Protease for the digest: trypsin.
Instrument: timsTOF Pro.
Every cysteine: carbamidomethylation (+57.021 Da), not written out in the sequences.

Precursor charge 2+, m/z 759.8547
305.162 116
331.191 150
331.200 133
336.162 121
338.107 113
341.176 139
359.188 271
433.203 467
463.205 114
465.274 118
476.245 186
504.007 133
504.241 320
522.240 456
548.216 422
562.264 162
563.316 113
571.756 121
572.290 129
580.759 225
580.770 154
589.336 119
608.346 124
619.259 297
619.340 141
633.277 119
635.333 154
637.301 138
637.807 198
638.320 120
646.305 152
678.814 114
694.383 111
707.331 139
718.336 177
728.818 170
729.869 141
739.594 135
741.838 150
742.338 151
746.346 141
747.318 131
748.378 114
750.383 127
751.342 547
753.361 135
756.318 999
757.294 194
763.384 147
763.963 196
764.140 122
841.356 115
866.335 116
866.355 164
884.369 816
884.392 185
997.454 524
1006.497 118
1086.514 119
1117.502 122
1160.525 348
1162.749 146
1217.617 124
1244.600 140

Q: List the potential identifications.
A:
* SGTIYLQHADEER (prob. 99%)

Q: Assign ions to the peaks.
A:
y3: 433.203
y4: 548.216
y5: 619.259
y6: 756.318
y7: 884.392
y8: 997.454
y9: 1160.525
y9^2: 580.770
y10^2: 637.301
b4: 359.188
b5: 522.240
b6: 635.333
b7: 763.384
b10: 1086.514
y7-H2O: 866.355
y9-H2O^2: 571.756
y11-H2O^2: 678.814
y12-H2O^2: 707.331
b4-H2O: 341.176
b5-H2O: 504.241
a4: 331.191
parent-NH3^2: 751.342
y10^2 13C: 637.807